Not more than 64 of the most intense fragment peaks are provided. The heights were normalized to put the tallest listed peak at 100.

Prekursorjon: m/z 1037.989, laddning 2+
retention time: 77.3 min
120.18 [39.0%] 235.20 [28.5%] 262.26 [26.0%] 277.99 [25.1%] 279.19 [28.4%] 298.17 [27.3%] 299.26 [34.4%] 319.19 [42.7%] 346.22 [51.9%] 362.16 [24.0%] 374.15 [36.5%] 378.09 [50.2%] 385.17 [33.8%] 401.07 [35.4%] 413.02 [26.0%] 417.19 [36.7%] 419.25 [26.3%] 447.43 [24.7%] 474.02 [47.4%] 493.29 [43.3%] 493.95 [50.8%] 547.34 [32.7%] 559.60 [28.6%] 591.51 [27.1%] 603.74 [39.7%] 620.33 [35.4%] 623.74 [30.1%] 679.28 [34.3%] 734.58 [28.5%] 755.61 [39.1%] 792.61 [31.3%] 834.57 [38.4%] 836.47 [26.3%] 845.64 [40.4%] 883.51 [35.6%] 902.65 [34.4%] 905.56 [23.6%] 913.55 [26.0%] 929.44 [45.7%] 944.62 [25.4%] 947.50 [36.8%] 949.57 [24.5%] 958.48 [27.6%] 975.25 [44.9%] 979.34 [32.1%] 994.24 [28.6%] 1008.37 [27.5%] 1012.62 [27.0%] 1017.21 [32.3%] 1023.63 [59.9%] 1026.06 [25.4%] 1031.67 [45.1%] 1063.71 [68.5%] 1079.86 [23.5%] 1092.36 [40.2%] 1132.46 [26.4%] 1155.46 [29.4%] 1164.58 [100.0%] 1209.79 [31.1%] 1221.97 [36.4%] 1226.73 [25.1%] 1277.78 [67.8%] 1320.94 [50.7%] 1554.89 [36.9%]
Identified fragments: 620.33 = y5; 834.57 = y7; 905.56 = y8; 1063.71 = y10; 1164.58 = y11; 1277.78 = y12; 1554.89 = y15; 262.26 = b3; 1012.62 = b10; 493.29 = a5; 883.51 = a9; 120.18 = imm(F)
Proposed peptides: {"GFGC[+57.0215]VGGYITGTATLC[+57.0215]DAVR": "90%"}
PTMs: carbamidomethylation on C4 and carbamidomethylation on C16; Molecular formula: C88H139N25O29S2; Monoisotopic mass: 2073.9612 Da; Intensity explained: 23%; Measured neutral mass: 2073.963 Da; Order not shown by the fragments: G1-G3, C4-V5, G6-Y8, G11-T12, T14-L15, C16-R20

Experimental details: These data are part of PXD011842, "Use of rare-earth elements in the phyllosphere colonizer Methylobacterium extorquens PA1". The sample was taken from Methylorubrum extorquens PA1. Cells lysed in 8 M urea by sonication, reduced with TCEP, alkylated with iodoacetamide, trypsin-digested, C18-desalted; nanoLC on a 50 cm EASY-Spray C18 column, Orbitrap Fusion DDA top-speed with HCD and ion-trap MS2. Sample details: strain: PA1; material: bacterial cells. Protein cleavage by trypsin. The fragmentation method was HCD, and the measurements were made on Orbitrap Fusion. Fragments were measured at unit resolution, so match them within 0.5 m/z.